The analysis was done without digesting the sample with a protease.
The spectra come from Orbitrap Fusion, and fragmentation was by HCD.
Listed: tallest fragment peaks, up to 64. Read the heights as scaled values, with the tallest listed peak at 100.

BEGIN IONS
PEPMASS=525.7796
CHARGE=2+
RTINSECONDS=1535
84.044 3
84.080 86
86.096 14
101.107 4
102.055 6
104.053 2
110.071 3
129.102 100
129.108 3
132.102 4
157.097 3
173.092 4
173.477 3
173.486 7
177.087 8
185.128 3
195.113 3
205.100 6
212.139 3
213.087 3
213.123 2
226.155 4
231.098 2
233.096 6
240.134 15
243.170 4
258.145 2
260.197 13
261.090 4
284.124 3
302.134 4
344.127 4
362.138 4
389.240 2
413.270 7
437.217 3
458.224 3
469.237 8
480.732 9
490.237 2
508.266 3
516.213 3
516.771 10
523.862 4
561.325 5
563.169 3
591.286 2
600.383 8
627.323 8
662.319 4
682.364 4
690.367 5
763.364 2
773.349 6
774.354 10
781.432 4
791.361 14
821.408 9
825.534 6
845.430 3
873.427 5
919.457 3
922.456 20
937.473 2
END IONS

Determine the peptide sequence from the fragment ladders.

For the precursor at m/z 525.7796 in charge state 2+, the neutral mass is 1049.545 Da.

y ions read from the C-terminal end; the starting point is water plus a proton (19.018):
y1 132.102: +113.084 = L/I
y2 260.197: +128.095 = K
y3 389.240: +129.043 = E
y5 561.325: +172.085 = a gap consistent with A + T
y6 690.367: +129.042 = E
y7 821.408: +131.041 = M
y8 922.456: +101.048 = T
MH+ minus the last y ion: 128.10 = K

From a start of one proton (1.007), the b ions read from the N-terminal end:
b ion 490.237: +489.230 = an open gap
b ion 591.286: +101.049 = T
b ion 662.319: +71.033 = A
b ion 791.361: +129.042 = E
b ion 919.457: +128.096 = K
Subtracting water and the last b ion from MH+: 113.08 = L/I

matched_peptide = KTMETAEKL; calculated_mass = 1049.543 Da. The masses do not tell L from I, so that choice is not read from the ladders.

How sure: 99%
Explained peaks:
m/z 84.044: immonium E-H2O
m/z 84.080: immonium K-NH3
m/z 86.096: immonium L/I
m/z 101.107: a1+
m/z 102.055: immonium E
m/z 104.053: immonium M
m/z 132.102: y1+
m/z 212.139: b2-H2O+
m/z 213.123: b2-NH3+
m/z 243.170: y2-NH3+
m/z 260.197: y2+
m/z 284.124: internal ETA-H2O
m/z 302.134: internal ETA
m/z 344.127: internal TME-H2O
m/z 362.138: internal TME
m/z 389.240: y3+
m/z 490.237: b4+
m/z 516.771: precursor-H2O++
m/z 561.325: y5+
m/z 591.286: b5+
m/z 662.319: b6+
m/z 690.367: y6+
m/z 763.364: a7+
m/z 773.349: b7-H2O+
m/z 791.361: b7+
m/z 821.408: y7+
m/z 919.457: b8+
m/z 922.456: y8+